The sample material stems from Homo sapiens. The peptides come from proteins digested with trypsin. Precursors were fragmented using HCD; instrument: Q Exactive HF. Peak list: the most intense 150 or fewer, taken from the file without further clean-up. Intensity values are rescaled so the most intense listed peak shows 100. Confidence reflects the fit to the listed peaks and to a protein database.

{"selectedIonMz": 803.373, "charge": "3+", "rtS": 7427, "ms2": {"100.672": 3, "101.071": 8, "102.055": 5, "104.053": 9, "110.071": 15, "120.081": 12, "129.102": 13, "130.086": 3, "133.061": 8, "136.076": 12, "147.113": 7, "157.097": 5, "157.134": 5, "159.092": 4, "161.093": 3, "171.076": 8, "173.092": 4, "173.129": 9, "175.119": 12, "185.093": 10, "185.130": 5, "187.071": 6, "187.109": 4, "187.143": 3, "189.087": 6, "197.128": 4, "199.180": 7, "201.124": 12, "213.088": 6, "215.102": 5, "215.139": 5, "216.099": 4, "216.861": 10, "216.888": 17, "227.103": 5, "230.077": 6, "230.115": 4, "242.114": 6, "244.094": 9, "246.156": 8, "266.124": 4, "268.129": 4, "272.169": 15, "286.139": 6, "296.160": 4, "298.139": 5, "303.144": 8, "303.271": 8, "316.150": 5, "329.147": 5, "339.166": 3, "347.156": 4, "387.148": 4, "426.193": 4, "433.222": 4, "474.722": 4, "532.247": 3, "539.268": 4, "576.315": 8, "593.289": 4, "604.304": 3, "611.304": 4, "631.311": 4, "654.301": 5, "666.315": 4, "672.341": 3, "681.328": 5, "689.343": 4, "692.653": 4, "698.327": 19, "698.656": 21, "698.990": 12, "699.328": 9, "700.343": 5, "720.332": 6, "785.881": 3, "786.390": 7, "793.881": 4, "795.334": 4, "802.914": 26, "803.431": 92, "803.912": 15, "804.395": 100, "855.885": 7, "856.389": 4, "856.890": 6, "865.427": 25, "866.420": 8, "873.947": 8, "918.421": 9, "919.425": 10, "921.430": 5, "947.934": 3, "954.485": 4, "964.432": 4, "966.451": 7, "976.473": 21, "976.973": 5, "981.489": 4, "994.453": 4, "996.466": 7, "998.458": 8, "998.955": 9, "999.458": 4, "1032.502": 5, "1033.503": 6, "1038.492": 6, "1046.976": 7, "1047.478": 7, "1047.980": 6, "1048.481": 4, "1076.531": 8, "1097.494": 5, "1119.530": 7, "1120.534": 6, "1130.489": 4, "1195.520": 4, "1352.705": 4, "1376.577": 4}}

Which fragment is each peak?
303.14: y2
532.25: y4
631.31: y5
865.43: y7
433.22: y7 2+
996.47: y8
720.33: y12 2+
855.89: y15 2+
998.46: y18 2+
1046.98: y19 2+
201.12: b2
316.15: b3
611.30: b6
698.33: b7
298.14: b3-H2O
593.29: b6-H2O
994.45: b19-NH3 2+
173.13: a2
268.13: internal-PTS-H2O
286.14: internal-PTS
296.16: internal-PPT
101.07: imm. Q
104.05: imm. M
110.07: imm. H
120.08: imm. F
699.33: b7 isotope
856.39: y15 2+ isotope
856.89: y15 2+ 2nd isotope
998.96: y18 2+ isotope
999.46: y18 2+ 2nd isotope
1047.48: y19 2+ isotope
1047.98: y19 2+ 2nd isotope
1048.48: y19 2+ 3rd isotope

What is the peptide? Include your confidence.
- LSDPPTSPSSPSQMMPHVQTHF (confidence 99%)

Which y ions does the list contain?
y2, y4, y5, y7, y8, y12, y15, y18 and y19.